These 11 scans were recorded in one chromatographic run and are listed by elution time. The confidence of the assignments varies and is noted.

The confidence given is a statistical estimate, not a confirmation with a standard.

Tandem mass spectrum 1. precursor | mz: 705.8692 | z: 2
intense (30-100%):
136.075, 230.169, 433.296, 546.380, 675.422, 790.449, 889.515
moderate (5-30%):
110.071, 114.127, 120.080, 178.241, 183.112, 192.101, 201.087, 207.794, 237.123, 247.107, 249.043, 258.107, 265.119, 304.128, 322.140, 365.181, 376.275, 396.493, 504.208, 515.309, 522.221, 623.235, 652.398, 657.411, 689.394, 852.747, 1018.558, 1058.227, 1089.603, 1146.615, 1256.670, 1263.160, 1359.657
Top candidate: YTGAEVDELGK[TMT6plex], 0.99
Marked peaks: 376.28 y1, 433.30 y2, 546.38 y3, 675.42 y4, 790.45 y5, 889.52 y6, 1018.56 y7, 1089.60 y8, 1146.62 y9, 265.12 b2, 322.14 b3, 522.22 b5, 657.41 y4-H2O, 247.11 b2-H2O, 304.13 b3-H2O, 504.21 b5-H2O, 237.12 a2, 201.09 internal-AE, 258.11 internal-GAE, 136.08 immonium Y, 230.17 whole tag

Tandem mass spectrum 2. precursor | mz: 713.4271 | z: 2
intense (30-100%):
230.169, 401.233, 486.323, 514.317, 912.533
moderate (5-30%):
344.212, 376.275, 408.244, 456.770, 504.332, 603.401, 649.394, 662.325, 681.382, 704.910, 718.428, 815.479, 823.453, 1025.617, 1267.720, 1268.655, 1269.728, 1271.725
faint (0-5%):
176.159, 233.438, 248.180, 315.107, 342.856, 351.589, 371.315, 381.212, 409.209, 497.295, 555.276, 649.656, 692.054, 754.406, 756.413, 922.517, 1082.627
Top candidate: [TMT6plex]-NGLPPDVQK[TMT6plex], 0.99
Marked peaks: 376.28 y1, 504.33 y2, 603.40 y3, 718.43 y4, 815.48 y5, 408.24 y5²⁺, 912.53 y6, 456.77 y6²⁺, 1025.62 y7, 344.21 b1, 401.23 b2, 514.32 b3, 823.45 b6, 922.52 b7, 497.30 b3-NH3, 486.32 a3, 704.91 prec-NH3²⁺, 409.21 internal-PPDV, 230.17 whole tag

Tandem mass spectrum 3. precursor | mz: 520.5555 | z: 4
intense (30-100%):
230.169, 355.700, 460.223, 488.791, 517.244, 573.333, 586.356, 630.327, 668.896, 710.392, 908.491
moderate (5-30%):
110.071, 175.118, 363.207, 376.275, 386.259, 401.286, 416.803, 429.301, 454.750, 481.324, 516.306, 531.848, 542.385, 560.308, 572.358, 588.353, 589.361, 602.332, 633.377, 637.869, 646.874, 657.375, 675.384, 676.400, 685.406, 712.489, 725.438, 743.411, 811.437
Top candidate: [TMT6plex]-DN[Deamidated]GLLAK[TMT6plex]PTHGDIIR, 0.98
Marked peaks: 175.12 y1, 401.29 y3, 573.33 y5, 710.39 y6, 355.70 y6²⁺, 811.44 y7, 908.49 y8, 454.75 y8²⁺, 633.38 y9²⁺, 668.90 y10²⁺, 725.44 y11²⁺, 460.22 b2, 517.24 b3, 630.33 b4, 743.41 b5, 586.36 b7²⁺, 685.41 b9²⁺, 560.31 b12³⁺, 676.40 b9-H2O²⁺, 602.33 a4, 429.30 internal-AK[TMT6plex], 542.39 internal-LAK[TMT6plex], 110.07 immonium H, 230.17 whole tag

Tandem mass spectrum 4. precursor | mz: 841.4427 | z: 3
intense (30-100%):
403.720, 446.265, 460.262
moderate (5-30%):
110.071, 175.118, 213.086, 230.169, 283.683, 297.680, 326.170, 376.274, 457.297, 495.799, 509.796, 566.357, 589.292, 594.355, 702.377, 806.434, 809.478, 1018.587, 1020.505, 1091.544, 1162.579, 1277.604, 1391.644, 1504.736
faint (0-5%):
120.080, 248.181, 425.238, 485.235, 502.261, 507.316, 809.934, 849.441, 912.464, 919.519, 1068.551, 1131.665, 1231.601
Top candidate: [TMT6plex]-VAGHPDIVINN[Deamidated]AAGNFISPTER, 0.98
Marked peaks: 175.12 y1, 502.26 y4, 589.29 y5, 702.38 y6, 849.44 y7, 1020.51 y9, 1091.54 y10, 1162.58 y11, 1277.60 y12, 1391.64 y13, 1504.74 y14, 457.30 b3, 594.36 b4, 297.68 b4²⁺, 806.43 b6, 403.72 b6²⁺, 919.52 b7, 460.26 b7²⁺, 1018.59 b8, 509.80 b8²⁺, 1131.67 b9, 485.24 y4-NH3, 566.36 a4, 213.09 internal-PD, 326.17 internal-PDI, 425.24 internal-PDIV, 110.07 immonium H, 120.08 immonium F, 230.17 whole tag

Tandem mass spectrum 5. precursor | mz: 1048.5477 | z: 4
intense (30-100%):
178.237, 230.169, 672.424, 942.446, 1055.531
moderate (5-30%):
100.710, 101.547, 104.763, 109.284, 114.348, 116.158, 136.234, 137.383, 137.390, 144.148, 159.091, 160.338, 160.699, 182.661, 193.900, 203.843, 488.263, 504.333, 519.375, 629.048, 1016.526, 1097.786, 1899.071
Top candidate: [TMT6plex]-SGNPNGEGLPSWPAYDQK[TMT6plex]EGYLQIGATTQPAQK[TMT6plex] as its M+1 isotope, 0.50; alternatively something unlisted, 0.50
Marked peaks: 504.33 y2, 672.42 y4, 488.26 b3, 942.45 b8, 1055.53 b9, 159.09 immonium W, 230.17 whole tag

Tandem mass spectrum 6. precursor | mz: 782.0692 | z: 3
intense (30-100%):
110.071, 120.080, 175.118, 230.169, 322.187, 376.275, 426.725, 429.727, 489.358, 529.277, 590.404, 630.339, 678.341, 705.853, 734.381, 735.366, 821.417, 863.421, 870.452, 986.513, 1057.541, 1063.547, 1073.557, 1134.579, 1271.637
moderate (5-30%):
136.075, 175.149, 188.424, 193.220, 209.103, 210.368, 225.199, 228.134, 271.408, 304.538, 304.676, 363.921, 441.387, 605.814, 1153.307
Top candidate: [TMT6plex]-WFN[Deamidated]GQPIHAELSPVTDFR, 0.98
Marked peaks: 175.12 y1, 322.19 y2, 734.38 y6, 821.42 y7, 1063.55 y9, 1134.58 y10, 1271.64 y11, 678.34 b3, 735.37 b4, 863.42 b5, 1073.56 b7, 605.81 b8²⁺, 705.85 b10²⁺, 209.10 internal-HA, 110.07 immonium H, 120.08 immonium F, 230.17 whole tag

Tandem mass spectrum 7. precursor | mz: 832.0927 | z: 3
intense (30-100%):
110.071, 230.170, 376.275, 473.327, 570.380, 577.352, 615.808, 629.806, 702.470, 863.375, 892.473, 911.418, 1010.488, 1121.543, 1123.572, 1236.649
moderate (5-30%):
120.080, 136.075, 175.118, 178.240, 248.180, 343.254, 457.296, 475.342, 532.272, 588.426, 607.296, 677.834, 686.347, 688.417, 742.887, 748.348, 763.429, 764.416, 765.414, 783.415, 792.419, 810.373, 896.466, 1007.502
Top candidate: [TMT6plex]-SLFWEN[Deamidated]NHLLVTSYAENAR, 0.95
Marked peaks: 175.12 y1, 810.37 y7, 911.42 y8, 1010.49 y9, 1123.57 y10, 1236.65 y11, 577.35 b3, 763.43 b4, 892.47 b5, 1007.50 b6, 1121.54 b7, 629.81 b8²⁺, 686.35 b9²⁺, 742.89 b10²⁺, 792.42 b11²⁺, 677.83 b9-NH3²⁺, 783.42 b11-H2O²⁺, 110.07 immonium H, 120.08 immonium F, 136.08 immonium Y, 230.17 whole tag

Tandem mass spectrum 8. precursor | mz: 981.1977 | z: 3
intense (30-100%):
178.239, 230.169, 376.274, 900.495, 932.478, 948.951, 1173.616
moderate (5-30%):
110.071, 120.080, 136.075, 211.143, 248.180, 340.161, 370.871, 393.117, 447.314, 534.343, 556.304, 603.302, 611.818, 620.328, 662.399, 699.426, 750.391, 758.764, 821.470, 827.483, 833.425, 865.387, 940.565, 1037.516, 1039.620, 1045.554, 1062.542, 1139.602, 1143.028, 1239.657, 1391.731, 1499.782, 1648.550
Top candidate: [TMT6plex]-QLIDSNPNQPLVILEMEN[Deamidated]GASAK[TMT6plex] as its M+1 isotope, 0.90
Marked peaks: 376.27 y1, 447.31 y2, 534.34 y3, 662.40 y5, 1037.52 y8, 699.43 b4, 900.50 b6, 1239.66 b9, 340.16 internal-PNQ, 230.17 whole tag

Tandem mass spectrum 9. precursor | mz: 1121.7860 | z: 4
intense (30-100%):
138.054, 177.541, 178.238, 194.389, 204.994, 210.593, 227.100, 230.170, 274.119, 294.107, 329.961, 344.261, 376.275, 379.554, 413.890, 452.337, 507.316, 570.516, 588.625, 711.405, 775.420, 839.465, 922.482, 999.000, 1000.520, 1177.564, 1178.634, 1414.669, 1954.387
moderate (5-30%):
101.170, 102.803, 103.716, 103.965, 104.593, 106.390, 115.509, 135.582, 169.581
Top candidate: [TMT6plex]-EVSMVFPDHFVHLGGDEVEFQC[Carbamidomethyl]WESNPEIQGFMK[TMT6plex] as its M+1 isotope, 0.85; alternatively something unlisted, 0.15
Marked peaks: 376.28 y1, 507.32 y2, 711.41 y4, 839.47 y5, 1178.63 y8, 775.42 b5, 922.48 b6, 999.00 b16²⁺, 1177.56 b19²⁺, 230.17 whole tag

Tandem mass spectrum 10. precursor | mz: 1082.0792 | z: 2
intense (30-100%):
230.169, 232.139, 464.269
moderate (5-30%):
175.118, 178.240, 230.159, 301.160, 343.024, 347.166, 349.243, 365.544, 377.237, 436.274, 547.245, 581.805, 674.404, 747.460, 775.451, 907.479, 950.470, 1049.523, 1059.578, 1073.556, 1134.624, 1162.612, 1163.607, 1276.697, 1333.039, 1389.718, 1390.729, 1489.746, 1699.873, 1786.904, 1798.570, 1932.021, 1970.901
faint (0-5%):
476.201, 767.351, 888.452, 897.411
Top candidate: [TMT6plex]-FSPLTC[Carbamidomethyl]NLINLLAEN[Deamidated]GR as its M+1 isotope, 0.90
Marked peaks: 175.12 y1, 232.14 y2, 347.17 y3, 547.25 y5, 377.24 b1, 464.27 b2, 674.40 b4, 775.45 b5, 1049.52 b7, 1162.61 b8, 349.24 a1, 436.27 a2, 747.46 a5, 230.17 whole tag, 1163.61 b8 iso1

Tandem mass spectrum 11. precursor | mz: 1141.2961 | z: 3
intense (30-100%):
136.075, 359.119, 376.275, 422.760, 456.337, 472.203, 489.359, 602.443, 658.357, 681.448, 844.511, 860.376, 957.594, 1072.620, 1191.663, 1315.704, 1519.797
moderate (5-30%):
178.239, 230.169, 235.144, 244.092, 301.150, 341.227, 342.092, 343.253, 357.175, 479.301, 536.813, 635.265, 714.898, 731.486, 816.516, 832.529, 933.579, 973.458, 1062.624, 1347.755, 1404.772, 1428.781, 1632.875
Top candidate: [TMT6plex]-LLPQYLDQDLYVVIN[Deamidated]GGVEETTELLK[TMT6plex], 0.90
Marked peaks: 376.28 y1, 489.36 y2, 602.44 y3, 731.49 y4, 832.53 y5, 933.58 y6, 1062.62 y7, 1191.66 y8, 1347.76 y10, 1404.77 y11, 1519.80 y12, 1632.88 y13, 343.25 b1, 456.34 b2, 681.45 b4, 844.51 b5, 957.59 b6, 1072.62 b7, 1315.70 b9, 1428.78 b10, 816.52 a5, 244.09 internal-DQ, 357.18 internal-LDQ, 359.12 internal-DQD, 472.20 internal-LDQD, 136.08 immonium Y, 230.17 whole tag

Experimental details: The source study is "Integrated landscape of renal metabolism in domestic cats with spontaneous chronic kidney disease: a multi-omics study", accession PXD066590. The sample derives from Felis catus. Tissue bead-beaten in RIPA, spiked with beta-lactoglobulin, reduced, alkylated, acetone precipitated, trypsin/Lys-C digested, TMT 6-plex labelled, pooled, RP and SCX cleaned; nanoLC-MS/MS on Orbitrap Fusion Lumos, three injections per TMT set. Conditions of this sample: material: kidney cortex. Proteins were proteolysed with trypsin. MS/MS acquired on Orbitrap Fusion Lumos.